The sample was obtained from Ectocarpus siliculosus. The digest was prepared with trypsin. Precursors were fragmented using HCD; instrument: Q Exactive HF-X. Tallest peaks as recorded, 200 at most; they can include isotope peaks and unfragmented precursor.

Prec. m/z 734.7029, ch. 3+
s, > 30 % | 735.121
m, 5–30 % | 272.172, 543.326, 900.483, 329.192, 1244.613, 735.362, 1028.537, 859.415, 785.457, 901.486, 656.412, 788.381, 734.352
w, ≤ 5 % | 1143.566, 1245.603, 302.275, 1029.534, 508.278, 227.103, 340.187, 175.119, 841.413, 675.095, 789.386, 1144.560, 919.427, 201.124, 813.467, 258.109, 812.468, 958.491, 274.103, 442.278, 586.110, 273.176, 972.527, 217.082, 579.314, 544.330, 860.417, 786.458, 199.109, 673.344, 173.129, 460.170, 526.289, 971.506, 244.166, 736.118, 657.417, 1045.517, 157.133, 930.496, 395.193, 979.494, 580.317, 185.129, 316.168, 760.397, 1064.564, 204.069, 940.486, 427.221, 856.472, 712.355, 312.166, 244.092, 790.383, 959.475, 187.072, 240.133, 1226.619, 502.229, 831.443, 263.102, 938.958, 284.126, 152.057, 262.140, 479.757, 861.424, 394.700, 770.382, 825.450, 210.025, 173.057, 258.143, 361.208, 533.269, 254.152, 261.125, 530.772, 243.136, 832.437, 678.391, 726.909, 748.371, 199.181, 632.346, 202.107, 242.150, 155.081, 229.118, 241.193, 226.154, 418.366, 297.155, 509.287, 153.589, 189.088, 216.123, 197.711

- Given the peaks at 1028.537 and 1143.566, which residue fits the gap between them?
  Peak-to-peak difference 115.029; matches aspartate (D), residue mass 115.027.

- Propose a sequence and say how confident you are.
  #1 PELSVFDAVTDGADEITLGPR, 99%

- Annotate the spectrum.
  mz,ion
175.119,y(1)
272.172,y(2)
329.192,y(3)
442.278,y(4)
543.326,y(5)
656.412,y(6)
785.457,y(7)
900.483,y(8)
1028.537,y(10)
1143.566,y(11)
1244.613,y(12)
227.103,b(2)
340.187,b(3)
427.221,b(4)
526.289,b(5)
788.381,b(7)
859.415,b(8)
958.491,b(9)
312.166,y(3)-NH3
979.494,y(19)-H2O++
508.278,b(5)-H2O
770.382,b(7)-H2O
841.413,b(8)-H2O
940.486,b(9)-H2O
199.109,a(2)
930.496,a(9)
155.081,internal GP
173.057,internal DG
173.129,internal LS-CO
187.072,internal DA
189.088,internal TD-CO
201.124,internal LS
217.082,internal TD
243.136,internal EL
244.092,internal DGA
263.102,internal FD
274.103,internal TDG
273.176,y(2) iso1
544.330,y(5) iso1
657.417,y(6) iso1
786.458,y(7) iso1
789.386,b(7) iso1
790.383,b(7) iso2
860.417,b(8) iso1
861.424,b(8) iso2
901.486,y(8) iso1
1029.534,y(10) iso1
1144.560,y(11) iso1

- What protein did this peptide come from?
  ABC transporter ATP-binding protein (Esi_0067_0101, D7G5T9), residues 529 to 549.